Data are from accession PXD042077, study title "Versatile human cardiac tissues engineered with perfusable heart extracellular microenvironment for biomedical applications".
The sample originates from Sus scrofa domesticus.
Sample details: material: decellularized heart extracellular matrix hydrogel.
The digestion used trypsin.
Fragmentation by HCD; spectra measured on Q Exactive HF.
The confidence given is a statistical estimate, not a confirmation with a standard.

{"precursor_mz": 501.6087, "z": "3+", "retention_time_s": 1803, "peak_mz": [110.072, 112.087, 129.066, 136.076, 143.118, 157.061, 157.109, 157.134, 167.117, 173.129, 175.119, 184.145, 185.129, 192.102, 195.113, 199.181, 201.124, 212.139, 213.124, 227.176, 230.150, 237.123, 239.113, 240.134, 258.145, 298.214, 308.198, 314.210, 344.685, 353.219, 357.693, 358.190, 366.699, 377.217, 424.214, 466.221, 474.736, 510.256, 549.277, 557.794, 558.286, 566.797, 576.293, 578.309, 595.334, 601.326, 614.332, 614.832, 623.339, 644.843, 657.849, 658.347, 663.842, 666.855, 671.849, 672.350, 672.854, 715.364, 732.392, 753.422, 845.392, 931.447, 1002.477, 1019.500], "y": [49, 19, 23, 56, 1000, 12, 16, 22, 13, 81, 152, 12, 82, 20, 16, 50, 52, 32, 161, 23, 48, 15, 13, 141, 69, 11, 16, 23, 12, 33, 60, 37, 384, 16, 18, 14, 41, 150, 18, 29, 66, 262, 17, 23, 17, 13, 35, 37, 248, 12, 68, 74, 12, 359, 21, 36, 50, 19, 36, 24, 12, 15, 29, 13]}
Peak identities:
ion	m/z
y1+	175.12
y4+	595.33
y5+	732.39
y5++	366.70
y6++	424.21
y7++	474.74
y8+	1019.50
y8++	510.26
y9++	566.80
y10++	623.34
y11++	666.86
b2+	258.15
y1-H2O+	157.11
y4-NH3+	578.31
y5-NH3+	715.36
y5-H2O++	357.69
y7-NH3+	931.45
y7-NH3++	466.22
y8-NH3+	1002.48
y9-H2O++	557.79
y9-NH3++	558.29
y10-H2O++	614.33
y10-NH3++	614.83
y11-H2O++	657.85
y11-NH3++	658.35
b2-H2O+	240.13
b3-H2O+	353.22
b7-H2O+	753.42
a1+	143.12
a2+	230.15
internal-IA-CO	157.13
internal-SI-CO	173.13
internal-IA	185.13
internal-II-CO	199.18
internal-SI	201.12
internal-II	227.18
internal-HT	239.11
internal-IIA	298.21
internal-SII	314.21
imm H	110.07
imm R-NH3	112.09
imm Y	136.08
Peptide: (cam)-LSIIATDHTYRR
Reliability: 90%
PTMs: carbamidomethylation on the N-terminus | Theoretical neutral mass: 1501.8001 Da | Intensity explained: 87% | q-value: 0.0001 | Neutral mass: 1501.804 Da